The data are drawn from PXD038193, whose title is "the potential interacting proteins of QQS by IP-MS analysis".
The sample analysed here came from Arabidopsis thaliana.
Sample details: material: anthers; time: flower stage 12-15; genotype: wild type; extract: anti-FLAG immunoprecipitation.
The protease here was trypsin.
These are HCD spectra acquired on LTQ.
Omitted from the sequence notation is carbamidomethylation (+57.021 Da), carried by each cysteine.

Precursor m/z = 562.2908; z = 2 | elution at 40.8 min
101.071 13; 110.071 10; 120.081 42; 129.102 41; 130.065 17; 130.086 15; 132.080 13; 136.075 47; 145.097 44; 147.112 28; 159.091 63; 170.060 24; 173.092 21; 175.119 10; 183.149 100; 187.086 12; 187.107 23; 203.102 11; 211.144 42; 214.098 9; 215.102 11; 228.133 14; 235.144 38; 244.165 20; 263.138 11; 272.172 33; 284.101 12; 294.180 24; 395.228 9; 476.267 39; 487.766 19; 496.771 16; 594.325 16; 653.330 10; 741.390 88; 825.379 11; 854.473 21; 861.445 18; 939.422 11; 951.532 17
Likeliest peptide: VYNVSDWIK, 0.90
Modified residues: none
Calculated mass: 1122.5710 Da
Matched intensity: 26%
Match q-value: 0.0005
From protein: Delta(8)-fatty-acid desaturase 1 (SLD1, Q9ZRP7)
Location: 32-40
Precursor neutral mass: 1122.567 Da
Order not shown by the fragments: V1-Y2, N3-I8
Annotation:
129.102 → y1-H2O
130.086 → y1-NH3
136.075 → immonium Y
147.112 → y1
159.091 → immonium W
235.144 → a2
263.138 → b2
861.445 → y7
Looks chimeric with: TAPIFAQFTK/2 at m/z 562.31, with b2 173.092, y3 395.228, y5 594.325, y6 741.390, y7 854.473, y8 951.532